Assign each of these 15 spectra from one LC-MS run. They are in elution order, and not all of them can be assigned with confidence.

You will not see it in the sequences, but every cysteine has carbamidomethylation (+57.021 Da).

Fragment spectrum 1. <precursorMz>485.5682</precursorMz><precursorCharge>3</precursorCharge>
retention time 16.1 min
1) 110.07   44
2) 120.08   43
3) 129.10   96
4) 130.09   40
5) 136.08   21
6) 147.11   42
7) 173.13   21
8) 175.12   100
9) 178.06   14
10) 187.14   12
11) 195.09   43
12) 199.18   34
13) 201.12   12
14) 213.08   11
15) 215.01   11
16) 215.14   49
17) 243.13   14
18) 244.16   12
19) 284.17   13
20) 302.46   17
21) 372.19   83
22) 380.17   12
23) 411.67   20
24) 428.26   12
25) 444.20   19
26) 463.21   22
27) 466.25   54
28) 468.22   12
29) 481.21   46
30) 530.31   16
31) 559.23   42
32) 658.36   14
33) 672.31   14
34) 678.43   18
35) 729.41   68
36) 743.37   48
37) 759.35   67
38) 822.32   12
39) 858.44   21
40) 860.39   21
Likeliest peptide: GHNATITSIDCHK picked at isotope +1 (confident, 99%)
Intensity explained: 41%
Backbone bonds with an ion: 10 of 12
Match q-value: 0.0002
Peak annotations:
Imm-H	110.07
y1-H2O	129.10
y1-NH3	130.09
y1	147.11
b2	195.09
y2	284.17
b4	380.17
y3	444.20
b5-H2O	463.21
b5	481.21
y4	559.23
y5	672.31
y6	759.35
y7	860.39

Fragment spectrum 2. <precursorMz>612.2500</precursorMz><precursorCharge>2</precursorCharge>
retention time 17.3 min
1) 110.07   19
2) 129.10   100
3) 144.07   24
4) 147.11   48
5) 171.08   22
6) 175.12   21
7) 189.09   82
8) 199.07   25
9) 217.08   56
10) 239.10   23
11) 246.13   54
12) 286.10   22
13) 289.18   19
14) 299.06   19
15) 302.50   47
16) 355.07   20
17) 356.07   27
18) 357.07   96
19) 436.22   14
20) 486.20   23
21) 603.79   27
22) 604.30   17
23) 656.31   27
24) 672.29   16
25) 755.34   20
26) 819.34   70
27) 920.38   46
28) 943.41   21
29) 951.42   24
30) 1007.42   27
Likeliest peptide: DTSTM(diox)GYM(ox)AAK (probable, 90%)
Intensity explained: 53%
Backbone bonds with an ion: 7 of 10
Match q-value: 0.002
Peak annotations:
y1-H2O	129.10
y1	147.11
a2	189.09
b2-H2O	199.07
b2	217.08
b3-H2O	286.10
y3	289.18
y4	436.22
y6	656.31
y7-CH4SO	755.34
y7	819.34
y8	920.38
y9	1007.42

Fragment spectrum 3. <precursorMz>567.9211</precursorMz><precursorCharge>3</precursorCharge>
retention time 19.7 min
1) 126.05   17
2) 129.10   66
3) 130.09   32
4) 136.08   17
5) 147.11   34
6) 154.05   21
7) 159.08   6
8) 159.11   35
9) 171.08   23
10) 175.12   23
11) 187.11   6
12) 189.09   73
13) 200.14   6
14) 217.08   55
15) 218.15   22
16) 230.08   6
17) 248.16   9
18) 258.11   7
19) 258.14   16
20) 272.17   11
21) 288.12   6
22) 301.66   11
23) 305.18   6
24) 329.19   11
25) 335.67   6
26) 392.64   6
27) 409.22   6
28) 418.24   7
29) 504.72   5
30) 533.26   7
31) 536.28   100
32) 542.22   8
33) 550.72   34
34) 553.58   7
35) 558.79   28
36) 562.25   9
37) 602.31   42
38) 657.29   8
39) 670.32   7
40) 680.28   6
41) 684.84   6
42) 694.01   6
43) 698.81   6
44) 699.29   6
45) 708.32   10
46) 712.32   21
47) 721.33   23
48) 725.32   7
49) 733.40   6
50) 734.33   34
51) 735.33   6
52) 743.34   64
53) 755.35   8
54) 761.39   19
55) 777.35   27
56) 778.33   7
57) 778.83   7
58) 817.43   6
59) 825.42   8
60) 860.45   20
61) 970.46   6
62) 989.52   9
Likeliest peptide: SEATEIDTSKPAESAK, carrying a calcium ion in place of two protons (+37.947 Da) at an undetermined site (probable, 90%)
Peak annotations:
y1-H2O	129.10
y1-NH3	130.09
y1	147.11
int SA	159.08
a2	189.09
y2-H2O	200.14
b2	217.08
y2	218.15
b3	288.12
y6++	301.66
y3	305.18
y8++	409.22
b10++	550.72
prec-NH3+++	562.25
y6	602.31
y12++	657.29
y13-H2O++	698.81
b13++	699.29
y14-H2O++	734.33
y14++	743.34
b15++	778.33
b15++ iso1	778.83
y8	817.43

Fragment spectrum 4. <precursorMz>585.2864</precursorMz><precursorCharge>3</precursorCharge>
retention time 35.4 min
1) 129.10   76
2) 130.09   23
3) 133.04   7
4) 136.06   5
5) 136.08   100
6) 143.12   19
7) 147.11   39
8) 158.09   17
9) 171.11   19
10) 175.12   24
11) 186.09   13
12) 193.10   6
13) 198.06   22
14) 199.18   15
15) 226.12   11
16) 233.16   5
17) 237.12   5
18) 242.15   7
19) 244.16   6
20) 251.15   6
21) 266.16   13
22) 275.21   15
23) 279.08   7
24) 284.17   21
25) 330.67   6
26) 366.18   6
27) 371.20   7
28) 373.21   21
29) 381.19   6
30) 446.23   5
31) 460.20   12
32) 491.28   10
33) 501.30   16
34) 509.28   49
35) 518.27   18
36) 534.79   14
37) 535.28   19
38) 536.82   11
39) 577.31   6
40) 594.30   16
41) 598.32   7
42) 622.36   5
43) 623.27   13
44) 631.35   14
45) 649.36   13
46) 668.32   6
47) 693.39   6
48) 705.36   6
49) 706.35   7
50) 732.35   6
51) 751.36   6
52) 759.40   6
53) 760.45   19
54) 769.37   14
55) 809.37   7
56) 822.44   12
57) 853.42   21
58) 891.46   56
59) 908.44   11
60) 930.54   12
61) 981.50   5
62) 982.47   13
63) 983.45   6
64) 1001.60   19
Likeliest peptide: NAHHYIEEQLFSHK picked at isotope +1 (confident, 99%)
Intensity explained: 37%
Backbone bonds with an ion: 9 of 13
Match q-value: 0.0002
Peak annotations:
y1-H2O	129.10
y1-NH3	130.09
Imm-Y	136.08
y1	147.11
a2	158.09
b2	186.09
y2-H2O	266.16
y2	284.17
y3	371.20
b4	460.20
y4	518.27
b5	623.27
y5	631.35
y6	759.40

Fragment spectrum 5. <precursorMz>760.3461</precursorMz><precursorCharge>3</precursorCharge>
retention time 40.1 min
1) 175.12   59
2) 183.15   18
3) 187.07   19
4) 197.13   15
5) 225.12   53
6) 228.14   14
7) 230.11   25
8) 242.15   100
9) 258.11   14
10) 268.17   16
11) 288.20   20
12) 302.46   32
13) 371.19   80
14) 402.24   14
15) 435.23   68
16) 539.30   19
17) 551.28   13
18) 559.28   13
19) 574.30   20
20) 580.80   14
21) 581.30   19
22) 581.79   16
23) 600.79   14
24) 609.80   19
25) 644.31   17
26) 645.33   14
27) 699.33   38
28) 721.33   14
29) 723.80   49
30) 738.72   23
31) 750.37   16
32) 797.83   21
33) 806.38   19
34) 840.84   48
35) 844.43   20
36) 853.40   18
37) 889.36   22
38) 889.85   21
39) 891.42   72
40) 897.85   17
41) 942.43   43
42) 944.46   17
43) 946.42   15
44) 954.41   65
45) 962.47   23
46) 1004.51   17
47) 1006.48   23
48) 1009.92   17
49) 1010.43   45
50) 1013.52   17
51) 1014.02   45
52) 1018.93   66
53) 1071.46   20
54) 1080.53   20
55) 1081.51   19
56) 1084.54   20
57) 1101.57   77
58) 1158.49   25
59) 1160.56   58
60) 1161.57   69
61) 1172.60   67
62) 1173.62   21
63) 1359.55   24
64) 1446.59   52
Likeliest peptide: IQELNSFSSNSENECHNLR picked at isotope +1 (confident, 99%)
Intensity explained: 48%
Backbone bonds with an ion: 15 of 18
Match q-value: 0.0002
Peak annotations:
y1	175.12
b2-NH3	225.12
int QE-CO	230.11
b2	242.15
int QE	258.11
y2	288.20
b3	371.19
y3	402.24
y4	539.30
b5-NH3	581.30
y5	699.33
y12++	723.80
y14++	840.84
y15-NH3++	889.36
y15++	897.85
y7	942.43
y16++	954.41
b9	1006.48
y17-H2O++	1009.92
y17-NH3++	1010.43
y17++	1018.93
y8	1071.46
y9	1158.49
y11	1359.55
y12	1446.59

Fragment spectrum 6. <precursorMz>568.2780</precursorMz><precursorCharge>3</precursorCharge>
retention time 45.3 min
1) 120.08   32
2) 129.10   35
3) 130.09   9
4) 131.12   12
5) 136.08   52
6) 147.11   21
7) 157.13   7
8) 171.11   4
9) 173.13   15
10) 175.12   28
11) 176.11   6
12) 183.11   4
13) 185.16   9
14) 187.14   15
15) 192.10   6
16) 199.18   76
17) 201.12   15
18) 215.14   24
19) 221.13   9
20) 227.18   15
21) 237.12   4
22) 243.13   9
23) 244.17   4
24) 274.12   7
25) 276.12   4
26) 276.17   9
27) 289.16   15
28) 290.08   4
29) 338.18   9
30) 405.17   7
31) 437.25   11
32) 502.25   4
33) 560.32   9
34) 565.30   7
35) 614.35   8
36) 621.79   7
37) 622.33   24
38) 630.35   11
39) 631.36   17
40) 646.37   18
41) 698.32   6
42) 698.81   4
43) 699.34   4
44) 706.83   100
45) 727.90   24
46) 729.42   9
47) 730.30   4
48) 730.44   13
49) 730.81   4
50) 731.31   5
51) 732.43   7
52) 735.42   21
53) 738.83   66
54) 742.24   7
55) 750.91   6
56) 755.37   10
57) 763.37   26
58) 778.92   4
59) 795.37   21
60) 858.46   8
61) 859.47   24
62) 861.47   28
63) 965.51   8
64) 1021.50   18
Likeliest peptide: IISM(ox)QQGGDLGQVYR plus a sodium ion in place of a proton (+21.982 Da), site not determined (probable, 90%)
Peak annotations:
Imm-Y	136.08
y1	175.12
a2	199.18
b2	227.18
y2	338.18
y3	437.25
y4	565.30
y11++	621.79
y5	622.33
y13-CH4SO++	706.83
y6	735.42
y13++	738.83
y14-CH4SO++	763.37
y14++	795.37

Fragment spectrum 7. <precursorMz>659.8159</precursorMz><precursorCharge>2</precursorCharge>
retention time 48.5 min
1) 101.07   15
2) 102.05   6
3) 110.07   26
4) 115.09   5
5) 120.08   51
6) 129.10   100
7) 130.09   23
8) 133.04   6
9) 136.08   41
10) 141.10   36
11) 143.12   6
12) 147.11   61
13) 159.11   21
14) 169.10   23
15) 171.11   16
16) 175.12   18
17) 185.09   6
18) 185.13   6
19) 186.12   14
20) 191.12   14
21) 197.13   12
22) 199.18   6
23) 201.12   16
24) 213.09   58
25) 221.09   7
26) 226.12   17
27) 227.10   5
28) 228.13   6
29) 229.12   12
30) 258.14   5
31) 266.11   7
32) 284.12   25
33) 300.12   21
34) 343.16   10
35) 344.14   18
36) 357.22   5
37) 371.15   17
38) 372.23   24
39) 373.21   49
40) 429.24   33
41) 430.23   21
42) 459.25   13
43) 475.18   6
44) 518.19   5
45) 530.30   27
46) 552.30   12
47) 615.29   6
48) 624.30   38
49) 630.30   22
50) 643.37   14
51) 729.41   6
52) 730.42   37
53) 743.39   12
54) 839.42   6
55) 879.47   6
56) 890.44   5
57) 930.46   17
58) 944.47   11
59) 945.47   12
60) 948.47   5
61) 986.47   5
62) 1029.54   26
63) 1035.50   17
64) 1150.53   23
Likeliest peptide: APDSW(diox)SLTGPQK (probable, 90%)
Intensity explained: 44%
Backbone bonds with an ion: 8 of 11
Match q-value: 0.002
Peak annotations:
Imm-Q	101.07
y1-H2O	129.10
y1-NH3	130.09
a2	141.10
y1	147.11
b2	169.10
y2-NH3	258.14
b3-H2O	266.11
b3	284.12
int PDS	300.12
a4	343.16
b4	371.15
y3	372.23
y4	429.24
int PDSW(diox)	518.19
y11-H2O++	615.29
y11++	624.30
y6	643.37
y8-H2O	930.46
y8	948.47
y9	1035.50
y10	1150.53

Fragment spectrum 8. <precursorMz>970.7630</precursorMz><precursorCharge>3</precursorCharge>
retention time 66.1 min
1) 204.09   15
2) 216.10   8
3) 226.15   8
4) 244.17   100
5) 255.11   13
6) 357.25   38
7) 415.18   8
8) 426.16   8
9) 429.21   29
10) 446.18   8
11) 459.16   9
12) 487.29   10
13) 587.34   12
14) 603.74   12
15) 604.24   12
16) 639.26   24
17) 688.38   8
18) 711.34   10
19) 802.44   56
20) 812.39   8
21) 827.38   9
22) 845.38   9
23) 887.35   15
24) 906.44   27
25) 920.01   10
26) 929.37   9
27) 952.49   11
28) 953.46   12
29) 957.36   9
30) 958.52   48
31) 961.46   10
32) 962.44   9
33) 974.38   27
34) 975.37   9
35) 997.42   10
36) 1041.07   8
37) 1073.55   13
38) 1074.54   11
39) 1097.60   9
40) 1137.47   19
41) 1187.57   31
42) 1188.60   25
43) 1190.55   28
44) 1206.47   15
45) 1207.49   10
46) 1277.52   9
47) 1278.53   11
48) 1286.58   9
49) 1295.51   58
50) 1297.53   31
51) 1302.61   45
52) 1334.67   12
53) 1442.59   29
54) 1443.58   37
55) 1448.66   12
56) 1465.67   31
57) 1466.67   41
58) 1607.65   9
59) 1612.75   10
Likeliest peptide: KGQDPDMDSYSAFYDNDGVNTTELPK picked at isotope +3 (confident, 99%)
Intensity explained: 71%
Backbone bonds with an ion: 15 of 25
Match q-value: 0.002
Peak annotations:
int NT	216.10
y2-H2O	226.15
y2	244.17
y3	357.25
int FYD	426.16
b4	429.21
int NTTE	446.18
y5	587.34
b11-H2O++	603.74
b11-H2O++ iso1	604.24
b12-H2O++	639.26
y6	688.38
y7	802.44
b8	887.35
b9-NH3	957.36
y9	958.52
b9	974.38
b17++	975.37
y10	1073.55
y11	1187.57
b11-H2O	1206.47
b12-H2O	1277.52
b12-H2O iso1	1278.53
b12	1295.51
y23++	1297.53
y12	1302.61
b13	1442.59
b13 iso1	1443.58
y13-NH3	1448.66
y13	1465.67
y13 iso1	1466.67
y14	1612.75

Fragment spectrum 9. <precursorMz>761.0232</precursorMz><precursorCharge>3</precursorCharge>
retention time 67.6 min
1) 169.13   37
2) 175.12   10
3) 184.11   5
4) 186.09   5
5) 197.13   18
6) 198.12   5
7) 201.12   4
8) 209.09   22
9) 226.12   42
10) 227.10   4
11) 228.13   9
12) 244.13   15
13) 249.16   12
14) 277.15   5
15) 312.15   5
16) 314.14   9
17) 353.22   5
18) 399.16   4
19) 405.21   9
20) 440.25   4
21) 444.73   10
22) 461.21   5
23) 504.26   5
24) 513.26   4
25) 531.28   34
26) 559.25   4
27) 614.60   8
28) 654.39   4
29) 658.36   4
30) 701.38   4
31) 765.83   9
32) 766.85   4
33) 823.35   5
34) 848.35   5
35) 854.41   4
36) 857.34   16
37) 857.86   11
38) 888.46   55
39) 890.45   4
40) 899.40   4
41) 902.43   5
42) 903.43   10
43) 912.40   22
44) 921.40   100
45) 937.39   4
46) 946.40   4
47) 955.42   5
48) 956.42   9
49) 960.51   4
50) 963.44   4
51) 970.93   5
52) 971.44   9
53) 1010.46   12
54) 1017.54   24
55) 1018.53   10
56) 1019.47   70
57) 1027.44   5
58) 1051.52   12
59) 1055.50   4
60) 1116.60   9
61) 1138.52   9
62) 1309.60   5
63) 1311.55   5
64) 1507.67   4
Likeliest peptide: DKPVPVDVNDFCGVAVPGTEK and a potassium ion in place of a proton (+37.956 Da), position not fixed by the fragments (possible, 40%) / none of these (possible, 60%)
Peak annotations:
int PV-CO	169.13
int PV	197.13
b2-H2O	226.12
b2-NH3	227.10
int GVA	228.13
b2	244.13
int PVD	312.15
b4	440.25
y5-H2O	513.26
y5	531.28
b10++	559.25
y7	701.38
y14++	765.83
y15++	823.35
y17-H2O++	912.40
y17++	921.40
y18++	970.93
y18++ iso1	971.44
y19-H2O++	1010.46
y19++	1019.47

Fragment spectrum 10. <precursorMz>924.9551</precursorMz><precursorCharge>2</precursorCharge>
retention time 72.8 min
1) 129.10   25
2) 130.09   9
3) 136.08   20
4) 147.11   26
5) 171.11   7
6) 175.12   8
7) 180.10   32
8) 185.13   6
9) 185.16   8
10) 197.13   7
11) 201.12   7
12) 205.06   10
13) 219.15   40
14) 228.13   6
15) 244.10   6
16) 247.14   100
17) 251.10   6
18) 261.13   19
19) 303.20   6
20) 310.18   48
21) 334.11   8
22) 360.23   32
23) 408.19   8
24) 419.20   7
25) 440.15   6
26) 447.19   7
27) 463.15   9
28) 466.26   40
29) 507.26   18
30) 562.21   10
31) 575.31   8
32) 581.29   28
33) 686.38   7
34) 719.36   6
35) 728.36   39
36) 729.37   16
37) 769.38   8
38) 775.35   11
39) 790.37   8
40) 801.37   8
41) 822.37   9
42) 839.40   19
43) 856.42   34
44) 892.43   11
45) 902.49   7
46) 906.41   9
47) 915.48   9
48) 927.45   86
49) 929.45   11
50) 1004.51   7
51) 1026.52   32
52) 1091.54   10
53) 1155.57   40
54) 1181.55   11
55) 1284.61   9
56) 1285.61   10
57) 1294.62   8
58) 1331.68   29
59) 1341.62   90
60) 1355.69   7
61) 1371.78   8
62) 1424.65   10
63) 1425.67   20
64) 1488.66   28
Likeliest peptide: VFIM(ox)GEEVAQFDGVYK picked at isotope +1 (confident, 99%)
Intensity explained: 72%
Backbone bonds with an ion: 13 of 15
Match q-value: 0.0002
Peak annotations:
y1-H2O	129.10
y1-NH3	130.09
Imm-Y	136.08
y1	147.11
int VA	171.11
int M(ox)G	205.06
a2	219.15
b2	247.14
int IM(ox)	261.13
y2	310.18
int M(ox)GE	334.11
b3	360.23
int FIM(ox)	408.19
int IM(ox)GE	447.19
int M(ox)GEE	463.15
y4	466.26
b4	507.26
y5	581.29
y6	728.36
y14-CH4SO++	769.38
y14++	801.37
b7	822.37
y7-NH3	839.40
y7	856.42
y8	927.45
y9	1026.52
y10	1155.57
y11	1284.61
y11 iso1	1285.61
y12	1341.62
y13	1488.66

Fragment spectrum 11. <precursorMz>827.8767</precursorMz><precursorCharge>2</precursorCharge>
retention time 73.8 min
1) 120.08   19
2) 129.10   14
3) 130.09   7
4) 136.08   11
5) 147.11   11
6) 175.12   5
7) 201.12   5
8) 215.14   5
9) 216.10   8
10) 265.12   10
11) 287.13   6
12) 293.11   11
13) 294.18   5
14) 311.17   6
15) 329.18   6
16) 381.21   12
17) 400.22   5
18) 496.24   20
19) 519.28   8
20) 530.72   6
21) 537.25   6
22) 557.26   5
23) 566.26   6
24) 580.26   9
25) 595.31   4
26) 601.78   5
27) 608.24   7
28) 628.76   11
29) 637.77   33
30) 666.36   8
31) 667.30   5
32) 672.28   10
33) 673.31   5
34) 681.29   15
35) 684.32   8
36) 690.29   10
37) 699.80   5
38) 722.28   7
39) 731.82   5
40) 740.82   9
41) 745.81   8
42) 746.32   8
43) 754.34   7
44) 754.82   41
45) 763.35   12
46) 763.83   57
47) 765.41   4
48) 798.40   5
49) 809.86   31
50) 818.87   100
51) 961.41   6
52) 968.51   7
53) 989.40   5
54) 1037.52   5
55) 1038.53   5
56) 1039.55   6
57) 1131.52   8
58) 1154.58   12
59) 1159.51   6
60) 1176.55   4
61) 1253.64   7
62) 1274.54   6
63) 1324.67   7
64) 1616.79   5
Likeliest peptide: not identified

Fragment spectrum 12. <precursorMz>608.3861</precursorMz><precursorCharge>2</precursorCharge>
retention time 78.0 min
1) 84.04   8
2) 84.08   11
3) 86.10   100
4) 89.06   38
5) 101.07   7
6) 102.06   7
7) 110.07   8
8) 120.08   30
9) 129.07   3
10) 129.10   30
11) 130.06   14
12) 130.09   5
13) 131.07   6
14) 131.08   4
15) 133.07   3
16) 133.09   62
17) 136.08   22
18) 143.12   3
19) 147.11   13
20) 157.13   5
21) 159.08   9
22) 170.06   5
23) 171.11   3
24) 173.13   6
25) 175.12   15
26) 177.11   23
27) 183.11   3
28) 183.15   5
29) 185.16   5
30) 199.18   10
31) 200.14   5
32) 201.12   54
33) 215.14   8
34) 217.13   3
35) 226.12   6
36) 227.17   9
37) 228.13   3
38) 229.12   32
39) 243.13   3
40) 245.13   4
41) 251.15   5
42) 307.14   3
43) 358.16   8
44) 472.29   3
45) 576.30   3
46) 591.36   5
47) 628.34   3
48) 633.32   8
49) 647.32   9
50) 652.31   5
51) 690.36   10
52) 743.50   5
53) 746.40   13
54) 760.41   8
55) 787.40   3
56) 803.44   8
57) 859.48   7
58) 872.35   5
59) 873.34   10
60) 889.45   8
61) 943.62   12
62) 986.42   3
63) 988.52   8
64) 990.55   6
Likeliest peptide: not identified

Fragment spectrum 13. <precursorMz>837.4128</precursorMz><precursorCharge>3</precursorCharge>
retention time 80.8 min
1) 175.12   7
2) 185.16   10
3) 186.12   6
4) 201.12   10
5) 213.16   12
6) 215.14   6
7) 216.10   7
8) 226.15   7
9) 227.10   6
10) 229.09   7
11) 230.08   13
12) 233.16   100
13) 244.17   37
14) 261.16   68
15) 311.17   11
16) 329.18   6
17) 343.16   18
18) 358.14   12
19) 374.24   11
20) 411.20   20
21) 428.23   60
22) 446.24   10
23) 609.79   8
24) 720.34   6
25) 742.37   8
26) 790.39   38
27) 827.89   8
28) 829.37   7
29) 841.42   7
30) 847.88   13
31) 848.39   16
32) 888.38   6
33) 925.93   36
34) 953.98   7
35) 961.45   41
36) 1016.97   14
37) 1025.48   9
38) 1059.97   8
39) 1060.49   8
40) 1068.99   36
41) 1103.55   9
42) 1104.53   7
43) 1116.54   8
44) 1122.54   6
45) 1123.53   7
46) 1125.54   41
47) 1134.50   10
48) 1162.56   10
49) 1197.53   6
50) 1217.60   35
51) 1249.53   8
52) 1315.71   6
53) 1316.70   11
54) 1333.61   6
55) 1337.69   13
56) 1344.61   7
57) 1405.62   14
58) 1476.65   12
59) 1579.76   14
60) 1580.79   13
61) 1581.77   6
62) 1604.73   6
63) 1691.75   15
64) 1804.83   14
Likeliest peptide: FILSQAGVDFVDDRVESADW(ox)PK (likely, 75%) / none of these (unlikely, 25%)
Peak annotations:
int LS	201.12
int SQ	216.10
y2-H2O	226.15
a2	233.16
y2	244.17
b2	261.16
int LSQ-H2O	311.17
int LSQ	329.18
int AGVD	343.16
b3	374.24
y3-H2O	428.23
y3	446.24
y10++	609.79
y14++	847.88
y14++ iso1	848.39
y16++	925.93
y17++	961.45
y18-NH3++	1016.97
y18++	1025.48
y19++	1068.99
y9	1103.55
y20-H2O++	1116.54
y20++	1125.54

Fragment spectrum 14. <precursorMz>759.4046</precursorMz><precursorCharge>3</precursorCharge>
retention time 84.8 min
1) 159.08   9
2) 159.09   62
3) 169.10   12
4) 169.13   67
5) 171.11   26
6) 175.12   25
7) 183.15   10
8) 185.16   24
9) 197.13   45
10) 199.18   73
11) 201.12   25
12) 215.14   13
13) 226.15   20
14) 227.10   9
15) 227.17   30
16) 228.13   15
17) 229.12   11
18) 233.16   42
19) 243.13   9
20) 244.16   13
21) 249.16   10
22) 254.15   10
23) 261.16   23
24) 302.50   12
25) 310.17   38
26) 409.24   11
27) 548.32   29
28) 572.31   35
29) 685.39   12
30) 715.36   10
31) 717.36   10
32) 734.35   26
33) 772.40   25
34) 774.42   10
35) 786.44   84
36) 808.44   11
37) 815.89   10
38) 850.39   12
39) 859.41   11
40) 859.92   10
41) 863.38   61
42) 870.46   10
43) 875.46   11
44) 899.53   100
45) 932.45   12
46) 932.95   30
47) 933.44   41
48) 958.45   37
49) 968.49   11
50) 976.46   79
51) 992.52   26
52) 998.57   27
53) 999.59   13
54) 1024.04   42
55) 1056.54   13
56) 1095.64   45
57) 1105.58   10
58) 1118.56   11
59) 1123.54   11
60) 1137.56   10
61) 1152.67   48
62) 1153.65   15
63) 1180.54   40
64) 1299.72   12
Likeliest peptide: DKIM(ox)TEEIFGPVLTIYVYK picked at isotope +1 (confident, 98%)
Intensity explained: 56%
Backbone bonds with an ion: 12 of 18
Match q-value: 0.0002
Peak annotations:
int PV-CO	169.13
int PV	197.13
int LT	215.14
b2-NH3	227.10
int IF-CO	233.16
int EI	243.13
int GPV	254.15
int IF	261.16
y2	310.17
y3	409.24
y9++	548.32
y4	572.31
y5	685.39
b6	734.35
y6	786.44
b7	863.38
y7	899.53
b8-H2O	958.45
b8	976.46
y8	998.57
b18-NH3++	1056.54
y9	1095.64
b9	1123.54
y10	1152.67
b10	1180.54
y11	1299.72

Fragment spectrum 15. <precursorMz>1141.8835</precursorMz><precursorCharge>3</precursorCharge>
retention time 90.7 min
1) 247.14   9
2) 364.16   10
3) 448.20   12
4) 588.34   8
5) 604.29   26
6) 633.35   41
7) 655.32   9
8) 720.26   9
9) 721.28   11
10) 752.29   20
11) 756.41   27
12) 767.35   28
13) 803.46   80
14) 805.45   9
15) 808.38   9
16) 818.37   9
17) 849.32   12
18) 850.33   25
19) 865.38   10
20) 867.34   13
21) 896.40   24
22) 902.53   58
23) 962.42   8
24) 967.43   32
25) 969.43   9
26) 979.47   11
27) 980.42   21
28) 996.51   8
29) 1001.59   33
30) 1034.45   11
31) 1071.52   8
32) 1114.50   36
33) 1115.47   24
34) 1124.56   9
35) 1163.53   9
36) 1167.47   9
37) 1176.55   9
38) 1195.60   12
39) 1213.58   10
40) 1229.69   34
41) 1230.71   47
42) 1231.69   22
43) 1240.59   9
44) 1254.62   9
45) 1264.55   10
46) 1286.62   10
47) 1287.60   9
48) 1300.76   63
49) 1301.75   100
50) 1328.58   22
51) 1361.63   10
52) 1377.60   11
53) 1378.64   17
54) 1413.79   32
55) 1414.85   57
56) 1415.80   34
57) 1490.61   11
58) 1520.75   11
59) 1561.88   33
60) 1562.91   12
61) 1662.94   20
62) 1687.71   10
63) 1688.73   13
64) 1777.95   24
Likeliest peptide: VFLEVANSIDDTVFAISSNADVFAEYGVEDGK picked at isotope +2 (possible, 60%) / VFLEVANSIDDTVFAISSN(deam)ADVFAEYGVEDGK picked at isotope +1 (unlikely, 25%) / none of these (unlikely, 15%)
Deamidation and a 13C precursor both add about 1 Da.
Peak annotations, taking the likeliest candidate:
b2	247.14
y4	448.20
b5	588.34
y6	604.29
b7-NH3	756.41
y7	767.35
y8	896.40
y9	967.43
b10-NH3	1071.52
y10	1114.50
y11	1213.58
b12-H2O	1286.62
b12-NH3	1287.60
y12	1328.58
y16	1687.71

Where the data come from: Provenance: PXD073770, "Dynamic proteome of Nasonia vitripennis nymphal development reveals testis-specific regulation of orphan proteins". The sample was obtained from Nasonia vitripennis. Protein digestion was performed with trypsin. Instrument used: Q Exactive HF.